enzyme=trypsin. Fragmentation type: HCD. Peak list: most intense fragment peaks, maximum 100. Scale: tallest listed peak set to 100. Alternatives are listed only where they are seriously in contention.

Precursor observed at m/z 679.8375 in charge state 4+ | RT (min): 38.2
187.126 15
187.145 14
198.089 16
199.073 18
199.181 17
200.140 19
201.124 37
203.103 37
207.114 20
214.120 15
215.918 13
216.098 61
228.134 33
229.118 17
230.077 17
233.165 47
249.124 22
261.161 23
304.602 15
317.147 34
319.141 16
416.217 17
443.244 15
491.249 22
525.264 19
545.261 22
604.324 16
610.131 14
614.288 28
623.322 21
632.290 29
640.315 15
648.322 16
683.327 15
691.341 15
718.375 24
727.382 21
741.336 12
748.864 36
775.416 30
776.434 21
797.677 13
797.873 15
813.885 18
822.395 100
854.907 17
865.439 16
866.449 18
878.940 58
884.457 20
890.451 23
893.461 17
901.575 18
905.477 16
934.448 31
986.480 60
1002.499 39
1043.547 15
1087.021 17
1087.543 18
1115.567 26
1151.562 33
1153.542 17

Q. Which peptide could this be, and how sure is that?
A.
- TTNVESISQIFDEHLHFNITQDK (very strong)

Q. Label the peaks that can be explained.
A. y(4) = 491.249 | y(5) = 604.324 | y(6) = 718.375 | y(7) = 865.439 | y(8) = 1002.499 | y(9) = 1115.567 | y(11)++ = 691.341 | y(12)++ = 748.864 | y(13)++ = 822.395 | y(14)++ = 878.940 | y(16)++ = 986.480 | b(2) = 203.103 | b(3) = 317.147 | b(4) = 416.217 | b(5) = 545.261 | b(6) = 632.290 | y(13)-NH3++ = 813.885 | y(15)-NH3++ = 934.448 | b(6)-H2O = 614.288 | int. TN-H2O = 198.089 | int. NI-CO = 200.140 | int. SI = 201.124 | int. NV = 214.120 | int. TN = 216.098 | int. NI = 228.134 | int. VE = 229.118 | int. IF-CO = 233.165 | int. IF = 261.161